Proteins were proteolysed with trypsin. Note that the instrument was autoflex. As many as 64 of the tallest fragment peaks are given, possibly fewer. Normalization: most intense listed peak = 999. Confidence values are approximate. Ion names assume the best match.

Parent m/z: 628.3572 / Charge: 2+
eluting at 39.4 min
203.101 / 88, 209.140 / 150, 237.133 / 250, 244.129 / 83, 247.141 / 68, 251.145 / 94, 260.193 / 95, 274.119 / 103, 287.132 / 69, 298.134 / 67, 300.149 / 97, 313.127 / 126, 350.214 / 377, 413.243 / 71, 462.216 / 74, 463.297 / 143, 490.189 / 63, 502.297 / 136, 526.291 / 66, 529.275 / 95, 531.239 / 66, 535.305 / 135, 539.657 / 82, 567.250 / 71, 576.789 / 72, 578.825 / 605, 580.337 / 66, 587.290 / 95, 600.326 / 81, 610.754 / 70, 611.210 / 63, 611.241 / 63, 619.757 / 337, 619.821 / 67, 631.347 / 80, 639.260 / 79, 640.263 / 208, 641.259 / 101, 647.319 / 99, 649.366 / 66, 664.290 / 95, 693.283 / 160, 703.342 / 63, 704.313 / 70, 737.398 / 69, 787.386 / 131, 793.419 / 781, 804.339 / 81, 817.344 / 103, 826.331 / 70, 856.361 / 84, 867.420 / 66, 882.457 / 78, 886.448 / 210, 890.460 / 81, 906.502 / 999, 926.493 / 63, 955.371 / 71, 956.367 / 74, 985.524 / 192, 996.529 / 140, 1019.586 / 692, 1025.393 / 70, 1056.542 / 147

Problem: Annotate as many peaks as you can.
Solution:
* 260.193 = y2+ +IK
* 502.297 = y4+ +QN
* 649.366 = y5+ +F
* 793.419 = y7+ +GS
* 906.502 = y8+ +L
* 1019.586 = y9+ +I
* 578.825 = y10++ +H
* 237.133 = b2+ +VH
* 350.214 = b3+ +I
* 463.297 = b4+ +L
* 996.529 = b9+
* 209.140 = a2+

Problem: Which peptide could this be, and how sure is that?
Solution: VHILGSFQNIK
Probability correct: 99%

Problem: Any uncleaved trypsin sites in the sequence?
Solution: No site was missed.

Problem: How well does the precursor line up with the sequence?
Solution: The theoretical m/z is 628.3615, which gives an error of -6.9 ppm.

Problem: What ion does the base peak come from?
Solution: m/z 906.502 is identified as y8+, representing the last 8 residues (LGSFQNIK), charge 1+.